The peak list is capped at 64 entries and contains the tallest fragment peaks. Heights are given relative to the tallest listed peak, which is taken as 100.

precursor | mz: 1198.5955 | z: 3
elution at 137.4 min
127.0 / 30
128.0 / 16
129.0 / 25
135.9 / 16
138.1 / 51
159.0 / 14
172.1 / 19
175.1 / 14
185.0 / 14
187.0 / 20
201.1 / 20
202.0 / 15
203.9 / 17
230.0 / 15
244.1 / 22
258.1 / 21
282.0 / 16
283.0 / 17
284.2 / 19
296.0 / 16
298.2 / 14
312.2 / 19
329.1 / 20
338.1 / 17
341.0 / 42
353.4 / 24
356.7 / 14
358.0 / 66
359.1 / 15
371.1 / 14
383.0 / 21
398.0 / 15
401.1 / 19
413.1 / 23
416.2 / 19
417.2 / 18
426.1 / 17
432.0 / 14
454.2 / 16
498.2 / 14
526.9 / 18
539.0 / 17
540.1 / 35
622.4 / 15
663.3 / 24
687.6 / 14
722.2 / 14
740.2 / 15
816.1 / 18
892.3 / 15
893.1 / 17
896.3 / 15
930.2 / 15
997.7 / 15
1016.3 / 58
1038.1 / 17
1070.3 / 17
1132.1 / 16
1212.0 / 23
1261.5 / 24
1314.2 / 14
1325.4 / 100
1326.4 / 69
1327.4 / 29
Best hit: [Carbamyl]-DAKQAEAILSNQEYTLAHLEPPDSLEAAEAGIR
Est. probability: 0.20
Not ruled out: DAK[Carbamyl]QAEAILSNQEYTLAHLEPPDSLEAAEAGIR, 0.10
Too few site-determining ions to place the modification firmly.
Observed mass: 3592.765 Da
What each peak is (best match): 175.1 [y(1)], 416.2 [y(4)], 816.1 [y(8)], 1016.3 [y(10)], 1325.4 [y(13)], 663.3 [y(13)^2], 159.0 [b(1)], 230.0 [b(2)], 358.0 [b(3)], 398.0 [y(4)-H2O], 341.0 [b(3)-NH3], 539.0 [b(5)-H2O], 540.1 [b(5)-NH3], 740.2 [b(7)-NH3], 1070.3 [b(10) or b(19)^2], 135.9 [imm Y], 359.1 [b(3) M+1], 1326.4 [y(13) M+1]

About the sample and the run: Taxonomy: Homo sapiens. Experimental condition: run type: fraction series; material: subcutaneous adipose tissue; fraction: gel slice 1. enzyme=trypsin. MS/MS acquired on Orbitrap Fusion Lumos. Expect fragment mass errors of up to 0.5 m/z.